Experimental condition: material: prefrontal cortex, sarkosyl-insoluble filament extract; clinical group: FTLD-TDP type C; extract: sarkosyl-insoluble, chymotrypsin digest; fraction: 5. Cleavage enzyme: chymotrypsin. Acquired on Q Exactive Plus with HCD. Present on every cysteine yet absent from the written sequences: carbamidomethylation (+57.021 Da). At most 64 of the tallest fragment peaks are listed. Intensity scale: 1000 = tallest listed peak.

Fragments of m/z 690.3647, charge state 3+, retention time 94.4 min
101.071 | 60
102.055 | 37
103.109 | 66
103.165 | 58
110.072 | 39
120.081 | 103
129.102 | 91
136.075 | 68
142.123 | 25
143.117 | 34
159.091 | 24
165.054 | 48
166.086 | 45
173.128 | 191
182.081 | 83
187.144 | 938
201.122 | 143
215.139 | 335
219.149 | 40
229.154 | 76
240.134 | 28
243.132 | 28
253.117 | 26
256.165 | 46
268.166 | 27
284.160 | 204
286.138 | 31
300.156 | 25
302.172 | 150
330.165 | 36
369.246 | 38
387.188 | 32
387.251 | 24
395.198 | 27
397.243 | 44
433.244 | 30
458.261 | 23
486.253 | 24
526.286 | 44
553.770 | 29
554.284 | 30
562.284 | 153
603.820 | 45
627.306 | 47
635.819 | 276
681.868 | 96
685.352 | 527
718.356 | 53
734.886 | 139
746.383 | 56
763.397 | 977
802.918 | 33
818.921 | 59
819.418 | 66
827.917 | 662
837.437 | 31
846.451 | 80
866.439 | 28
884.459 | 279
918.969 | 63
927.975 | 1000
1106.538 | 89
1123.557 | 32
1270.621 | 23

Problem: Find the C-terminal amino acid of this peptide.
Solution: Y = tyrosine.

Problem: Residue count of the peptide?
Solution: The peptide is 18 residues long.

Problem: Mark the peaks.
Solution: 182.081 = y1; 395.198 = y3; 1123.557 = y9; 562.284 = y9 2+; 1270.621 = y10; 635.819 = y10 2+; 685.352 = y11 2+; 734.886 = y12 2+; 763.397 = y13 2+; 827.917 = y14 2+; 884.459 = y15 2+; 927.975 = y16 2+; 215.139 = b2; 302.172 = b3; 718.356 = y6-NH3; 1106.538 = y9-NH3; 553.770 = y9-NH3 2+; 627.306 = y10-NH3 2+; 918.969 = y16-H2O 2+; 284.160 = b3-H2O; 397.243 = b4-H2O; 526.286 = b5-H2O; 187.144 = a2; 173.128 = int(LS-CO); 201.122 = int(LS); 243.132 = int(LE); 256.165 = int(GVV); 286.138 = int(EGV); 300.156 = int(LEG); 330.165 = int(SLE); 387.188 = int(SLEG); 101.071 = imm(Q); 102.055 = imm(E); 120.081 = imm(F); 136.075 = imm(Y)

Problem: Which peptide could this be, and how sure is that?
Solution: {"TLSLEGVVFPYQPSRGRY": "high"}

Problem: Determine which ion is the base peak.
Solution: The peak at m/z 927.975 is assigned to y16 2+, which represents the last 16 residues (SLEGVVFPYQPSRGRY), charge 2+.

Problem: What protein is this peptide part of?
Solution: Hyaluronan and proteoglycan link protein 2 (HAPLN2, Q9GZV7), residues 142 to 159.